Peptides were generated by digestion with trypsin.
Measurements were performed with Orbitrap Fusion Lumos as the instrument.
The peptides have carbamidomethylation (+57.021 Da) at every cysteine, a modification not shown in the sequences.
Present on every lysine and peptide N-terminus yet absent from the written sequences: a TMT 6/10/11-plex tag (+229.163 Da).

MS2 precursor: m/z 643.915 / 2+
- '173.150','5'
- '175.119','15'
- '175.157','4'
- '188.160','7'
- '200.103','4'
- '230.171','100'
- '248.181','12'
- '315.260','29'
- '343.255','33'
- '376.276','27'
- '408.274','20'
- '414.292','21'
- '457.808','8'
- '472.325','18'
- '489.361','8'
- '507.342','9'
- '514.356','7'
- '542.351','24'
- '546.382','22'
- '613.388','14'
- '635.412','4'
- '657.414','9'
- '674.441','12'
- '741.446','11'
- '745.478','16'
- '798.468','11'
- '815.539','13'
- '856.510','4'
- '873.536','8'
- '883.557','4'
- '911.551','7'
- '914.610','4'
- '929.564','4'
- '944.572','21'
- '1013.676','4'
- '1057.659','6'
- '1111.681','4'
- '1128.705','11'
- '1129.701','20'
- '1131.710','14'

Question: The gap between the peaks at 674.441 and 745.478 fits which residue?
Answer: The difference is 71.037, which corresponds to alanine (A), residue mass 71.037.

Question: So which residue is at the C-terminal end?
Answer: It is lysine (K).

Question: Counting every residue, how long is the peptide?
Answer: Residues: 8.

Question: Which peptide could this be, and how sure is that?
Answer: IAQAQGLK
Confidence: almost certain

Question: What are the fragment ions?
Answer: 376.28 y1 +K | 489.36 y2 +L | 546.38 y3 +G | 674.44 y4 +Q | 745.48 y5 +A | 873.54 y6 +Q | 944.57 y7 +A | 343.26 b1 +I | 414.29 b2 +A | 542.35 b3 +Q | 613.39 b4 +A | 741.45 b5 +Q | 798.47 b6 +G | 911.55 b7 +L | 657.41 y4-NH3 | 856.51 y6-NH3 | 315.26 a1 | 514.36 a3 | 883.56 a7 | 200.10 AQ internal | 230.17 cleaved tag

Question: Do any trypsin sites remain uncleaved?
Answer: No.

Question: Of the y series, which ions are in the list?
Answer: y1, y2, y3, y4, y5, y6 and y7.